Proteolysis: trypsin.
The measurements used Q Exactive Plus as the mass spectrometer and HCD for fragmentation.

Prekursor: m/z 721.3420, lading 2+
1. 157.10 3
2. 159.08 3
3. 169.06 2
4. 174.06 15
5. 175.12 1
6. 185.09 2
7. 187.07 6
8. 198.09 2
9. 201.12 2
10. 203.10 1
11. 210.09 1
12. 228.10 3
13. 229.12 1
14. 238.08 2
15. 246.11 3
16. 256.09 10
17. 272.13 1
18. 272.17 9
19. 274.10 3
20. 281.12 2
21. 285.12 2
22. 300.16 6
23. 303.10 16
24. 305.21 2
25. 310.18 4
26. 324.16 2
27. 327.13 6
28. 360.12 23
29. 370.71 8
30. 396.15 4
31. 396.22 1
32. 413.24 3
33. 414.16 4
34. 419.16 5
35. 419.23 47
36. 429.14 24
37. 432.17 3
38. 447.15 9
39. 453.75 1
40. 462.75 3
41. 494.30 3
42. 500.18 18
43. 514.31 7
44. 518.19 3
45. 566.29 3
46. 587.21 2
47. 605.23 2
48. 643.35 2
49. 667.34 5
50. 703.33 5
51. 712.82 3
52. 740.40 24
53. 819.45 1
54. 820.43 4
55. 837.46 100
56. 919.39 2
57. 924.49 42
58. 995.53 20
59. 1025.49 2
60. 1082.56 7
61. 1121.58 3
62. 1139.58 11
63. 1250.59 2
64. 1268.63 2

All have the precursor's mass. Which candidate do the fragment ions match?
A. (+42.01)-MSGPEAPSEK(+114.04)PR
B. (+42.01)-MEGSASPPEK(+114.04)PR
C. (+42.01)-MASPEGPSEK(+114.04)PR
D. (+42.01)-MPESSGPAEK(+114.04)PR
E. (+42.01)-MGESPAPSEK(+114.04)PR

Candidate B. Number of matched b and y ions: 6 for A, 19 for B, 6 for C, 6 for D and 10 for E.

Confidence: near certain
Fragment matches: SP-28 internal 157.10 | SA internal 159.08 | EG-18 internal 169.06 | b1 174.06 | y1 175.12 | SP internal 185.09 | EG internal 187.07 | SAS-18 internal 228.10 | SAS internal 246.11 | EGS-18 internal 256.09 | y2 272.17 | EGS internal 274.10 | b2 303.10 | PPE internal 324.16 | b3 360.12 | a4 419.16 | y6(2+) 419.23 | b4-18 429.14 | b4 447.15 | y7-18(2+) 453.75 | y7(2+) 462.75 | b5-18 500.18 | y3 514.31 | b5 518.19 | b6-18 587.21 | b6 605.23 | y4 643.35 | precursor-17(2+) 712.82 | y5 740.40 | y6-18 819.45 | y6-17 820.43 | y6 837.46 | y7 924.49 | y8 995.53 | y9 1082.56 | y10-18 1121.58 | y10 1139.58 | y11 1268.63